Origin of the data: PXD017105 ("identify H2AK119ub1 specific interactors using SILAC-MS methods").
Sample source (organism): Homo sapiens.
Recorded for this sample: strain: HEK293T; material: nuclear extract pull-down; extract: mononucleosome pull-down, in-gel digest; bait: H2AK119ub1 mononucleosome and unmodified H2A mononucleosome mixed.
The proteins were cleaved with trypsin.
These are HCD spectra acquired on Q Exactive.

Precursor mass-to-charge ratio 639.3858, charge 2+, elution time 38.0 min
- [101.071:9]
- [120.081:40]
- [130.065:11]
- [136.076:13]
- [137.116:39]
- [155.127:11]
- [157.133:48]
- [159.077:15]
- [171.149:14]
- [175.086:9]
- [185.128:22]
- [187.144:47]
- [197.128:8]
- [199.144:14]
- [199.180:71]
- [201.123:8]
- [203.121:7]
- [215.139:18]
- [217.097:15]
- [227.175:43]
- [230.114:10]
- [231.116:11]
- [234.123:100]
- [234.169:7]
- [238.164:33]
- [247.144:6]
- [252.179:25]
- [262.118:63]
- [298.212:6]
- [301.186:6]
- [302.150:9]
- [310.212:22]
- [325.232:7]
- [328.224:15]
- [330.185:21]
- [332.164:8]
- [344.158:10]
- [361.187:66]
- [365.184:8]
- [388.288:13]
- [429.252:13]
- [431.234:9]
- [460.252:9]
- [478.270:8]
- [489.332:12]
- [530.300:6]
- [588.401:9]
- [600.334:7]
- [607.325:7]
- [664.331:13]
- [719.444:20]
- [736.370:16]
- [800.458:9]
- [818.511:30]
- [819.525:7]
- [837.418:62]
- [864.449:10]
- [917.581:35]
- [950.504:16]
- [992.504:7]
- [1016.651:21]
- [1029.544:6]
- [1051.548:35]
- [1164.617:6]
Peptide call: NFVVVMVTK[Label:13C(6)15N(2)]PK[Label:13C(6)15N(2)], 99%
Mods: a heavy SILAC label on K9 and a heavy SILAC label on K11
Calculated monoisotopic mass: 1276.7548 Da
Intensity explained: 44%
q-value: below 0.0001
Protein's organism: Homo sapiens
Order not shown by the fragments: N1-F2
Annotation:
- [101.071:9] [unassigned]
- [120.081:40] [imm. F]
- [130.065:11] [unassigned]
- [136.076:13] [unassigned]
- [137.116:39] [y1-18]
- [155.127:11] [y1]
- [157.133:48] [unassigned]
- [159.077:15] [unassigned]
- [171.149:14] [unassigned]
- [175.086:9] [unassigned]
- [185.128:22] [unassigned]
- [187.144:47] [unassigned]
- [197.128:8] [unassigned]
- [199.144:14] [unassigned]
- [199.180:71] [unassigned]
- [201.123:8] [unassigned]
- [203.121:7] [unassigned]
- [215.139:18] [unassigned]
- [217.097:15] [unassigned]
- [227.175:43] [unassigned]
- [230.114:10] [unassigned]
- [231.116:11] [unassigned]
- [234.123:100] [a2]
- [234.169:7] [y2-18]
- [238.164:33] [unassigned]
- [247.144:6] [unassigned]
- [252.179:25] [y2]
- [262.118:63] [b2]
- [298.212:6] [int VVV]
- [301.186:6] [unassigned]
- [302.150:9] [unassigned]
- [310.212:22] [unassigned]
- [325.232:7] [unassigned]
- [328.224:15] [unassigned]
- [330.185:21] [int VVM]
- [332.164:8] [int MVT]
- [344.158:10] [b3-17]
- [361.187:66] [b3]
- [365.184:8] [unassigned]
- [388.288:13] [y3]
- [429.252:13] [int VVVM]
- [431.234:9] [int VMVT]
- [460.252:9] [b4]
- [478.270:8] [unassigned]
- [489.332:12] [y4]
- [530.300:6] [unassigned]
- [588.401:9] [y5]
- [600.334:7] [unassigned]
- [607.325:7] [unassigned]
- [664.331:13] [unassigned]
- [719.444:20] [y6]
- [736.370:16] [unassigned]
- [800.458:9] [unassigned]
- [818.511:30] [y7]
- [819.525:7] [unassigned]
- [837.418:62] [unassigned]
- [864.449:10] [unassigned]
- [917.581:35] [y8]
- [950.504:16] [unassigned]
- [992.504:7] [unassigned]
- [1016.651:21] [y9]
- [1029.544:6] [unassigned]
- [1051.548:35] [unassigned]
- [1164.617:6] [unassigned]